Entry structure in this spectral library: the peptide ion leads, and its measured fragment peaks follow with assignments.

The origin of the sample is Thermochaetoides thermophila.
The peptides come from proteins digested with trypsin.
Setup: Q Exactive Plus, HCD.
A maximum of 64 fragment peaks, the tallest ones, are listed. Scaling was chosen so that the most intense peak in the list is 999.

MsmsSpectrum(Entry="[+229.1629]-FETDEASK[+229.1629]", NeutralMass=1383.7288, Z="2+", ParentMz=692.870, ms2=[(110.071, 61), (136.400, 27), (136.623, 26), (136.735, 34), (155.126, 24), (173.149, 69), (173.215, 24), (173.468, 109), (175.118, 34), (175.156, 25), (176.159, 41), (186.153, 42), (188.159, 32), (229.166, 32), (230.170, 801, "intact tag"), (248.180, 148), (349.243, 126, "a1+"), (376.275, 238, "y1+"), (377.238, 231, "b1+"), (463.306, 195, "y2+"), (464.270, 45), (478.286, 73, "a2+"), (491.746, 26), (504.334, 59), (506.280, 285, "b2+"), (534.343, 237, "y3+"), (579.331, 46, "a3+"), (607.328, 99, "b3+"), (624.357, 24), (632.394, 29), (645.375, 45, "y4-H2O+"), (650.368, 23), (662.383, 32), (663.387, 492, "y4+"), (670.858, 110), (676.351, 40), (677.868, 27), (683.364, 39), (683.866, 282, "p-H2O++"), (722.354, 593, "b4+"), (778.414, 166, "y5+"), (779.465, 32), (817.444, 23), (823.404, 69, "a5+"), (851.396, 270, "b5+"), (878.527, 26), (879.460, 308, "y6+"), (894.440, 29, "a6+"), (922.434, 191, "b6+"), (958.504, 25), (959.011, 42), (990.493, 43, "y7-H2O+"), (991.469, 35), (1008.503, 310, "y7+"), (1009.478, 139), (1010.465, 47), (1027.477, 160), (1155.571, 270), (1209.589, 101), (1212.600, 129), (1226.605, 275), (1227.607, 880), (1229.615, 850), (1230.617, 999)])
P(correct): 99%

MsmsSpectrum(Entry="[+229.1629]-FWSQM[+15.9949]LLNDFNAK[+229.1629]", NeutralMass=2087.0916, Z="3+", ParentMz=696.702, ms2=[(120.080, 324, "imm F"), (136.075, 131), (173.461, 105), (173.470, 370), (230.076, 127, "internal ND"), (230.170, 481, "intact tag"), (233.131, 78), (235.106, 62), (248.180, 96), (343.160, 82, "internal LND"), (376.274, 972, "y1+"), (377.236, 85, "b1+"), (380.701, 261), (389.705, 91), (431.225, 170), (447.312, 622, "y2+"), (454.218, 130), (463.225, 607), (473.769, 115), (489.357, 70), (523.342, 249), (544.327, 73, "y3-NH3+"), (561.354, 819, "y3+"), (563.317, 258, "b2+"), (632.338, 163, "b3-H2O+"), (638.369, 266), (646.846, 144, "y9-H2O++"), (647.347, 185, "y9-H2O++ isotope"), (650.348, 291, "b3+"), (667.374, 71), (703.387, 155), (708.424, 472, "y4+"), (745.387, 74), (750.411, 128, "a4+"), (759.930, 130), (760.441, 150), (760.933, 140), (778.407, 999, "b4+"), (806.436, 78), (809.467, 86), (809.967, 149), (823.449, 349, "y5+"), (833.444, 86), (850.984, 98), (859.989, 68), (861.444, 304, "b5-CH4SO+"), (868.477, 126), (901.520, 62), (903.440, 63), (920.466, 236, "y6-NH3+"), (925.442, 846, "b5+"), (937.492, 844, "y6+"), (948.459, 62), (967.540, 77), (974.531, 176, "b6-CH4SO+"), (1005.537, 64), (1010.534, 82, "a6+"), (1033.546, 68, "y7-NH3+"), (1034.551, 76, "y7-NH3+ isotope"), (1038.526, 463, "b6+"), (1050.575, 140, "y7+"), (1087.607, 60, "b7-CH4SO+"), (1151.606, 88, "b7+"), (1931.639, 69)])
P(correct): 99%

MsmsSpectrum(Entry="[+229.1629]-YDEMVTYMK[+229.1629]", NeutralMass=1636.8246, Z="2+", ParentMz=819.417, ms2=[(136.075, 49, "imm Y"), (159.091, 83), (173.149, 59), (173.462, 59), (173.471, 96), (175.156, 39), (176.159, 42), (188.159, 64), (230.149, 43), (230.170, 999, "intact tag"), (248.180, 59), (365.238, 170, "a1+"), (376.275, 493, "y1+"), (393.232, 248, "b1+"), (436.275, 39), (477.323, 57), (507.315, 353, "y2+"), (508.259, 735, "b2+"), (576.818, 78), (606.366, 45), (609.307, 180, "a3+"), (637.302, 496, "b3+"), (661.872, 37), (670.379, 346, "y3+"), (712.394, 42), (719.448, 45), (740.351, 132, "a4+"), (767.340, 38), (768.343, 665, "b4+"), (768.936, 41), (769.438, 63), (771.426, 729, "y4+"), (786.942, 111), (797.404, 144), (810.413, 201, "p-H2O++"), (837.499, 57), (839.415, 145, "a5+"), (867.411, 636, "b5+"), (870.494, 335, "y5+"), (883.488, 49), (924.436, 77), (925.001, 48), (935.523, 70), (936.556, 36), (940.461, 39, "a6+"), (950.449, 174, "b6-H2O+"), (967.457, 37), (968.458, 379, "b6+"), (1001.535, 279, "y6+"), (1087.501, 35), (1103.524, 85, "a7+"), (1113.505, 147, "b7-H2O+"), (1130.578, 332, "y7+"), (1131.512, 267, "b7+"), (1151.532, 48), (1245.605, 266, "y8+"), (1262.559, 185, "b8+"), (1280.573, 98), (1408.668, 202), (1462.687, 48), (1463.686, 61), (1465.690, 56), (1479.704, 206), (1480.703, 719)])
P(correct): 99%

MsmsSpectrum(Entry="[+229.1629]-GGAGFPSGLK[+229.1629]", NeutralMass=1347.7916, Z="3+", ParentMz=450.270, ms2=[(120.080, 470, "imm F"), (143.117, 25), (149.542, 19), (149.549, 22), (149.555, 68), (149.563, 24), (149.569, 26), (149.575, 17), (157.097, 93, "internal PS-CO"), (167.081, 35, "internal PS-H2O"), (169.133, 28), (173.464, 23), (185.092, 70, "internal PS"), (204.134, 24), (212.103, 16), (224.102, 53, "internal PSG-H2O"), (230.170, 184, "intact tag"), (242.113, 35, "internal PSG"), (248.180, 29), (287.191, 25, "b1+"), (309.118, 22), (315.257, 19), (326.145, 17), (327.201, 24), (343.172, 15), (343.253, 36), (344.212, 38, "b2+"), (356.730, 16, "y5-H2O++"), (365.736, 84, "y5++"), (376.275, 571, "y1+"), (387.254, 64, "a3+"), (400.274, 16), (415.249, 159, "b3+"), (420.152, 18), (426.291, 18), (433.730, 33), (442.244, 31), (444.272, 75, "a4+"), (444.303, 34), (454.203, 35), (471.271, 15), (472.270, 999, "b4+"), (489.359, 136, "y2+"), (497.761, 21), (513.359, 37), (523.343, 99), (530.350, 19), (540.333, 15), (546.380, 429, "y3+"), (558.344, 131), (591.344, 691, "a5+"), (594.380, 153), (615.402, 50, "y4-H2O+"), (619.339, 681, "b5+"), (626.442, 37), (633.412, 641, "y4+"), (643.396, 248), (697.477, 18), (712.455, 47, "y5-H2O+"), (730.465, 125, "y5+"), (769.441, 17), (790.501, 19), (803.424, 15, "b7+"), (860.445, 34, "b8+")])
P(correct): 99%

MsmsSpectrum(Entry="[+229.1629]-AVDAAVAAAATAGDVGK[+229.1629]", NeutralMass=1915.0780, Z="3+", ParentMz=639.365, ms2=[(110.071, 140), (120.080, 170), (133.043, 49), (136.075, 251), (143.081, 42, "internal AA"), (149.543, 46), (149.556, 149), (149.563, 49), (149.569, 56), (155.081, 42), (173.464, 56), (226.118, 73), (230.170, 223, "intact tag"), (248.180, 186), (297.155, 58), (329.191, 74), (376.275, 386, "y1+"), (378.725, 639), (409.223, 73), (414.244, 999), (433.296, 656, "y2+"), (449.762, 667), (458.280, 98), (475.343, 47), (485.282, 235), (489.358, 158), (504.333, 53), (515.301, 48, "b3+"), (532.364, 298, "y3+"), (562.311, 46), (586.339, 97, "b4+"), (594.372, 262), (605.349, 178), (613.331, 117), (619.860, 75), (626.335, 52), (647.391, 216, "y4+"), (651.884, 69), (652.423, 49), (653.429, 52), (657.376, 681, "b5+"), (661.916, 61), (663.388, 53), (669.393, 66), (673.369, 45), (704.413, 847, "y5+"), (718.456, 66), (727.383, 61), (756.446, 397, "b6+"), (768.411, 86), (775.450, 337, "y6+"), (787.456, 82), (819.924, 44), (827.481, 321, "b7+"), (832.910, 43), (876.497, 270, "y7+"), (898.518, 217, "b8+"), (915.495, 50), (916.503, 75), (929.519, 59, "y8-H2O+"), (947.536, 110, "y8+"), (969.555, 136, "b9+"), (1018.570, 44, "y9+"), (1040.591, 51, "b10+")])
P(correct): 99%

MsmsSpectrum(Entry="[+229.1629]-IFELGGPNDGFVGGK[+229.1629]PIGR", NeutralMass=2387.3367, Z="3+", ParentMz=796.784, ms2=[(120.081, 248, "imm F"), (149.544, 109), (149.550, 98), (149.557, 301), (149.564, 90), (149.570, 95), (175.119, 154, "y1+"), (176.159, 87), (230.170, 844, "intact tag"), (248.180, 218), (315.258, 251, "a1+"), (343.253, 467, "b1+"), (376.275, 250), (377.238, 107), (414.290, 146), (433.297, 98), (442.277, 226, "y4+"), (490.321, 185, "b2+"), (506.826, 100, "y8++"), (513.359, 191), (532.365, 182), (605.348, 149), (608.871, 999, "y10++"), (612.426, 161), (619.364, 358, "b3+"), (678.323, 84), (678.823, 91), (683.464, 98), (686.831, 148), (687.332, 191), (732.449, 310, "b4+"), (760.423, 151), (771.932, 180, "y13++"), (774.939, 108), (787.352, 120), (789.472, 277, "b5+"), (790.783, 149, "p-H2O+++"), (791.111, 302, "p-NH3+++"), (800.443, 150, "y14++"), (828.953, 258, "y15++"), (846.494, 339, "b6+"), (885.495, 290, "y16++"), (896.549, 111, "y7-NH3+"), (908.500, 184), (913.576, 337, "y7+"), (950.018, 162, "y17++"), (974.041, 125, "b15++"), (979.540, 175), (986.376, 165), (987.382, 166), (1012.646, 182, "y8+"), (1023.551, 426, "y18++"), (1059.607, 208), (1078.610, 152), (1080.091, 91), (1107.103, 134), (1115.612, 408), (1116.111, 957), (1172.613, 358, "b9+"), (1216.731, 177, "y10+"), (1229.638, 98, "b10+"), (1248.720, 107), (1434.837, 90), (1436.841, 113)])
P(correct): 99%